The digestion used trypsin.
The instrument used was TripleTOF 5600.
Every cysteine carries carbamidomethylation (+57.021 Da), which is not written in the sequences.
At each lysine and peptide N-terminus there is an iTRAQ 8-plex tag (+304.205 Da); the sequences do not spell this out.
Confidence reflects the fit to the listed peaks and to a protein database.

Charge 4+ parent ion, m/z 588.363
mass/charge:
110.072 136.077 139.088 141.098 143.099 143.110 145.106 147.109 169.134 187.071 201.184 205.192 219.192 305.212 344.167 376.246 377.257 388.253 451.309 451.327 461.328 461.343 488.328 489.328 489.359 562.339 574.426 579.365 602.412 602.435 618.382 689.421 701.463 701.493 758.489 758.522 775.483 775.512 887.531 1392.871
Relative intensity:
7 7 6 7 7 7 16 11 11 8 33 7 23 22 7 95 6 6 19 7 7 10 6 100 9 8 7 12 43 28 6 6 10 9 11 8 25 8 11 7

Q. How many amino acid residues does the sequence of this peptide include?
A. It contains 14 residues.

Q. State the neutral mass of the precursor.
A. Multiplying (m/z − 1.00728) by 4 gives a neutral mass of 2349.423 Da.

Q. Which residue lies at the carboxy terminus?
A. Lysine [K].

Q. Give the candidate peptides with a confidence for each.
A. AILVGEAGQKPVQK - 0.99

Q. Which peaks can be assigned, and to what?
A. 451.31 -> y1; 579.37 -> y2; 775.51 -> y4; 388.25 -> y4^2; 1392.87 -> y7; 376.25 -> b1; 489.33 -> b2; 602.41 -> b3; 701.49 -> b4; 758.52 -> b5; 887.53 -> b6; 562.34 -> y2-NH3; 461.34 -> a2; 574.43 -> a3; 187.07 -> internal GE; 618.38 -> internal GQK; 689.42 -> internal AGQK; 305.21 -> intact tag